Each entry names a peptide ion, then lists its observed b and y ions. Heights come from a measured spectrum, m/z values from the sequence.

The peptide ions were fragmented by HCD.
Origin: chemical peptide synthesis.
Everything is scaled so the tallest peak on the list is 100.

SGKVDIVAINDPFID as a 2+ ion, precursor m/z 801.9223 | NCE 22
<pre>
m/z: 134.045; Int: 1 <y1>
m/z: 247.129; Int: 41 <y2>
m/z: 273.156; Int: 6 <b3>
m/z: 372.224; Int: 10 <b4>
m/z: 394.197; Int: 4 <y3>
m/z: 442.266; Int: 1 <b9^2>
m/z: 487.251; Int: 11 <b5>
m/z: 491.250; Int: 86 <y4>
m/z: 499.287; Int: 1 <b10^2>
m/z: 556.801; Int: 6 <b11^2>
m/z: 600.335; Int: 53 <b6>
m/z: 605.327; Int: 17 <b12^2>
m/z: 606.277; Int: 20 <y5>
m/z: 678.862; Int: 67 <b13^2>
m/z: 699.404; Int: 100 <b7>
m/z: 720.320; Int: 55 <y6>
m/z: 735.404; Int: 61 <b14^2>
m/z: 758.406; Int: 2 <y14^2>
m/z: 770.441; Int: 56 <b8>
m/z: 833.404; Int: 33 <y7>
m/z: 883.525; Int: 76 <b9>
m/z: 904.441; Int: 58 <y8>
m/z: 997.568; Int: 16 <b10>
m/z: 1003.509; Int: 22 <y9>
m/z: 1112.595; Int: 53 <b11>
m/z: 1116.594; Int: 3 <y10>
m/z: 1209.647; Int: 2 <b12>
m/z: 1231.620; Int: 2 <y11>
m/z: 1330.689; Int: 2 <y12>
m/z: 1356.716; Int: 39 <b13>
</pre>